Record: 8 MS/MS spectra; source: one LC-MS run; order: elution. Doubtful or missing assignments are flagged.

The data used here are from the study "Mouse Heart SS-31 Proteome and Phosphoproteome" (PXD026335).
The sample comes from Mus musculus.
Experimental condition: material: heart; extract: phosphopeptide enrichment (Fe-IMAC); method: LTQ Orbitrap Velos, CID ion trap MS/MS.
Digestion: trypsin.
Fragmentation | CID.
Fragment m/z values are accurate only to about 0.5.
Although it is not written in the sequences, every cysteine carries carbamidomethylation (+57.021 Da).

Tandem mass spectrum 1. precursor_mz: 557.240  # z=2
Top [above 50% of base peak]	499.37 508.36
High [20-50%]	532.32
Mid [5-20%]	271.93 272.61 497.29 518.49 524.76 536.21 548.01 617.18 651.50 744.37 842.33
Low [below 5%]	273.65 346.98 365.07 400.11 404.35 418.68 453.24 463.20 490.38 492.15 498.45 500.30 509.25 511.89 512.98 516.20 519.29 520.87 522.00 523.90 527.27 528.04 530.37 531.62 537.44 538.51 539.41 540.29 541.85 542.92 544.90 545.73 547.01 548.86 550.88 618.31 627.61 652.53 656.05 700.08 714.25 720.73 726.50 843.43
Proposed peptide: [Gln->pyro-Glu]-QPSS[Phospho]PGPQPR
Probability: 70%
Alternative assignments: [Gln->pyro-Glu]-QPS[Phospho]SPGPQPR, 25%
Ions assigned under the best match: b4-H3PO4 (365.07), y4 (497.29), y4 iso1 (498.45), p-H3PO4^2 (508.36), b6 (617.18), b6 iso1 (618.31), y6 (651.50), y6 iso1 (652.53), b8-H3PO4 (744.37), b8 (842.33), b8 iso1 (843.43)

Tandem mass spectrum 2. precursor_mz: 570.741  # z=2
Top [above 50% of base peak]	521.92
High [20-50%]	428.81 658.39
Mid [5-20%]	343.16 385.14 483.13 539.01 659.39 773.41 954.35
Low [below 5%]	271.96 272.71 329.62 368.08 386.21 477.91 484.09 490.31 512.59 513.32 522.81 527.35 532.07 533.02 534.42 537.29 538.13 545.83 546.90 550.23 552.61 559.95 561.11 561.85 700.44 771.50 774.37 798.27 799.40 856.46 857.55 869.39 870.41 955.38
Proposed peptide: SVT[Phospho]DPAM[Oxidation]APR
Probability: 98%
Alternative assignments: none
Order not shown by the fragments: S1-V2, P5-A6, A8-R10
Ions assigned: y3 (343.16), b3 (368.08), b4-H3PO4 (385.14), b4-H3PO4 iso1 (386.21), y8-H3PO4^2 (428.81), b4 (483.13), b4 iso1 (484.09), y4 (490.31), p-H3PO4^2 (521.92), p-H2O^2 (561.85), y6 (658.39), y6 iso1 (659.39), y7 (773.41), y7 iso1 (774.37), b7 (798.27), b7 iso1 (799.40), y8-H3PO4 (856.46), y8-H3PO4 iso1 (857.55), y8 (954.35)

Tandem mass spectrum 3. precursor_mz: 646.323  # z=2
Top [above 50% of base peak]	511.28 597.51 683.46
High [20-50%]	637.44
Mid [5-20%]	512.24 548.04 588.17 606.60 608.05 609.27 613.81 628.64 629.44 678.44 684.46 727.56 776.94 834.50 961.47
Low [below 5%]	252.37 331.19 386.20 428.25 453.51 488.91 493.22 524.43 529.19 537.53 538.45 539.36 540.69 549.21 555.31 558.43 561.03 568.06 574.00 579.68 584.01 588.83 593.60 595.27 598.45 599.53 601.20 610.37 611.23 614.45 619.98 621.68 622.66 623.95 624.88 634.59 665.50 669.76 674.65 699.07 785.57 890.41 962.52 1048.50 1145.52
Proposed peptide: SRSPT[Phospho]PPSIAAK
Probability: 95%
Alternative assignments: none
Order not shown by the fragments: S1-R2, P6-K12
Ions assigned: b3 (331.19), b4 (428.25), b10-H3PO4^2 (488.91), b5-H3PO4 (511.28), b5-H3PO4 iso1 (512.24), b11-H3PO4^2 (524.43), p-H3PO4^2 (597.51), p-H2O^2 (637.44), y7-H2O (665.50), a6 (678.44), y7 (683.46), y7 iso1 (684.46), y9 (961.47), y9 iso1 (962.52), y10 (1048.50)

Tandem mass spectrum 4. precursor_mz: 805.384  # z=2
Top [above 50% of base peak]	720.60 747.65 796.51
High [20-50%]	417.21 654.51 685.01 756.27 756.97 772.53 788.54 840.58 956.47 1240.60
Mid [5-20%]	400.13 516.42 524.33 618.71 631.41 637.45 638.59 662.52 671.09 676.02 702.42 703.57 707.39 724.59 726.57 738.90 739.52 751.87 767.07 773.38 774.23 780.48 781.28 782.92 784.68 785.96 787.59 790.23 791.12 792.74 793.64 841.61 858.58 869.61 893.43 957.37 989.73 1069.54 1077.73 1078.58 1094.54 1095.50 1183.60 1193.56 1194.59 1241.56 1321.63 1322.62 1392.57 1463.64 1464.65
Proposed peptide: AVAQGNLSS[Phospho]ADVQAAK
Probability: 80%
Alternative assignments: AVAQGNLS[Phospho]SADVQAAK, 15%
Ions assigned under the best match: y4 (417.21), y5 (516.42), b6-NH3 (524.33), y6 (631.41), b7-NH3 (637.45), b7-NH3 iso1 (638.59), b7 (654.51), y13-H2O^2 (676.02), y13^2 (685.01), y7 (702.42), y14^2 (720.60), p-H3PO4^2 (756.27), p-H2O^2 (796.51), y9-H3PO4 (858.58), y9 (956.47), y9 iso1 (957.37), y10 (1069.54), b11 (1094.54), y11 (1183.60), b12 (1193.56), b12 iso1 (1194.59), y12 (1240.60), y12 iso1 (1241.56), b13 (1321.63), b13 iso1 (1322.62), b14 (1392.57), b15 (1463.64), b15 iso1 (1464.65)

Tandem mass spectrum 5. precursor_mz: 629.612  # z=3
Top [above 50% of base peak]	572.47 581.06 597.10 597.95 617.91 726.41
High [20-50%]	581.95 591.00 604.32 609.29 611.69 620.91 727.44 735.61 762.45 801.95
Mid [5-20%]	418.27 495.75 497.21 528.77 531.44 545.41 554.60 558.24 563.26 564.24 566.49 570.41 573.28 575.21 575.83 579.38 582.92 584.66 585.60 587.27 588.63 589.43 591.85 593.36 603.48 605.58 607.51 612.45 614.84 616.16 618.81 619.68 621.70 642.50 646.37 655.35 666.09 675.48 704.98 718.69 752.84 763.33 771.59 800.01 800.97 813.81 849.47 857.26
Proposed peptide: RSS[Phospho]PAFPGGTSSAWENR
Probability: 70%
Alternative assignments: RS[Phospho]SPAFPGGTSSAWENR, 15%; RSSPAFPGGTS[Phospho]SAWENR, 5%; RSSPAFPGGT[Phospho]SSAWENR, 5%
Ions assigned under the best match: y3 (418.27), b5 (579.38), b13-H3PO4^2 (593.36), p-H3PO4^3 (597.10), y4 (604.32), b13^2 (642.50), y5 (675.48), b6 (726.41), b6 iso1 (727.44), b14^2 (735.61), y6 (762.45), y6 iso1 (763.33), b15^2 (800.01), y7 (849.47)

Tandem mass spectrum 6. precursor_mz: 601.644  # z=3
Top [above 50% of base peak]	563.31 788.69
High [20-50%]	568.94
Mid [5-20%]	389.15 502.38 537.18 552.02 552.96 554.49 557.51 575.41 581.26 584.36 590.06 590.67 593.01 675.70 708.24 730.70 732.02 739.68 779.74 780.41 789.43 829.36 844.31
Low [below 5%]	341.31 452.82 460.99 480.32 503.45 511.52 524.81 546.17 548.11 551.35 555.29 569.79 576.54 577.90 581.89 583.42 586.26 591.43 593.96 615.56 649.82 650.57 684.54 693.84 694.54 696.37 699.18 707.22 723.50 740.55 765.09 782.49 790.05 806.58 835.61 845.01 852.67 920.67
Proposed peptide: VQLLHSQNTS[Phospho]LINQK
Probability: 85%
Alternative assignments: VQLLHSQNT[Phospho]SLINQK, 10%
Order not shown by the fragments: V1-Q2, L4-S6, N8-T9, S10-L11, N13-K15
Ions assigned under the best match: b3 (341.31), y3 (389.15), y4 (502.38), y4 iso1 (503.45), y9-H2O^2 (554.49), y9^2 (563.31), p-H3PO4^3 (568.94), y12^2 (732.02), y13-H3PO4^2 (739.68), y6 (782.49), y13^2 (788.69), b7-NH3 (789.43), b7 (806.58)

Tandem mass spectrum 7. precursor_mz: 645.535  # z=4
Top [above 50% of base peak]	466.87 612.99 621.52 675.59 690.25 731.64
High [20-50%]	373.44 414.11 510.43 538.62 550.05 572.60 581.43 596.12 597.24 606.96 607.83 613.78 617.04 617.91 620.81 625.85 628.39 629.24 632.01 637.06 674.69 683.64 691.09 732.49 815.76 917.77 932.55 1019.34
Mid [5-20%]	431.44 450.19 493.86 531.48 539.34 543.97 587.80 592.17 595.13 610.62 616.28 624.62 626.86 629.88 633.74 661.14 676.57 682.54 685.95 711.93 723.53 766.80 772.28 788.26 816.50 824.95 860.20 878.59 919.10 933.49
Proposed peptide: RSTS[Phospho]PHDVDLCLVSPCEFSHR
Probability: 70%
Alternative assignments: RS[Phospho]TSPHDVDLCLVSPCEFSHR, 20%; RST[Phospho]SPHDVDLCLVSPCEFSHR, 10%
Ions assigned under the best match: b4-H3PO4 (414.11), y7^2 (466.87), y8^2 (510.43), b5-NH3 (592.17), y10^2 (616.28), p-H3PO4^4 (621.52), b11-H3PO4^2 (625.85), b11^2 (674.69), y5 (675.59), y5 iso1 (676.57), b12-H3PO4^2 (682.54), y17^3 (690.25), b12^2 (731.64), y14^2 (860.20), y7 (932.55), y7 iso1 (933.49), y8 (1019.34)

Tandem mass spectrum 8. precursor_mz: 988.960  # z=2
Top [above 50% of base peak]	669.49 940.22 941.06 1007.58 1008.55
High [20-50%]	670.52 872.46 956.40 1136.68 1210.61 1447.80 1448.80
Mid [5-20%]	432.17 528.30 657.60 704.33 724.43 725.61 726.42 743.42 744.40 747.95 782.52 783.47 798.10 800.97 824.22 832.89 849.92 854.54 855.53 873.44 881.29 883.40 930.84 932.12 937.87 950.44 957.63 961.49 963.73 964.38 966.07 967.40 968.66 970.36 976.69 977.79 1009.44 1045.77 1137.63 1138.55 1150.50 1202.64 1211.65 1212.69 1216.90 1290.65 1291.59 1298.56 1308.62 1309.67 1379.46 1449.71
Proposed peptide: S[Phospho]QSFPDVEPQLPQAPTR
Probability: 50%
Alternative assignments: SQS[Phospho]FPDVEPQLPQAPTR, 35%
Ions assigned under the best match: b4-H3PO4 (432.17), y6 (669.49), y6 iso1 (670.52), b7-H3PO4 (743.42), b7-H3PO4 iso1 (744.40), y7 (782.52), y14^2 (798.10), b7-NH3 (824.22), b8-H3PO4 (872.46), b8-H3PO4 iso1 (873.44), p-H3PO4^2 (940.22), b8 (970.36), y9 (1007.58), y9 iso1 (1008.55), y10 (1136.68), y10 iso1 (1137.63), b11-H3PO4 (1210.61), b11-H3PO4 iso1 (1211.65), b11-H2O (1290.65), b11-NH3 (1291.59), b11 (1308.62), b11 iso1 (1309.67), y13 (1447.80), y13 iso1 (1448.80)